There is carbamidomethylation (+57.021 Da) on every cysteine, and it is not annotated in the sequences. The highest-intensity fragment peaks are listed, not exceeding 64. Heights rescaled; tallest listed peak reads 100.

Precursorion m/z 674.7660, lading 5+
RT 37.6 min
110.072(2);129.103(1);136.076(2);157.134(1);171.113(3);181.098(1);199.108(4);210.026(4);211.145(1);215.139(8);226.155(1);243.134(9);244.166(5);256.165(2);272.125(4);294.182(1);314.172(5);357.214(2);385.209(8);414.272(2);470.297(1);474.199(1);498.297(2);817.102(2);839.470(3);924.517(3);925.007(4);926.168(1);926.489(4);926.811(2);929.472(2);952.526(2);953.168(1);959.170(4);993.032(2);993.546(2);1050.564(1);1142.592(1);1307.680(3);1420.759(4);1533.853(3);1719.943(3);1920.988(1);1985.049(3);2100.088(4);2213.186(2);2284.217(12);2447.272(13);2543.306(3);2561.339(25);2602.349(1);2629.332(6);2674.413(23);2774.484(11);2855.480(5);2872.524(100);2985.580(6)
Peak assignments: -
Sequences that fit: no peptide assigned
Precursor neutral mass: 3368.794 Da

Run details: The sample under study is from Acanthamoeba castellanii str. Neff. Proteomic identification of cyst wall proteins of Acanthamoeba castellanii from purified mature cyst walls. Biological replicates were digested in solution or in gel with trypsin or chymotrypsin and analysed by LC-MS/MS to identify lectin families. The sample: strain: Neff; material: purified mature cyst walls. The proteins had been digested by trypsin.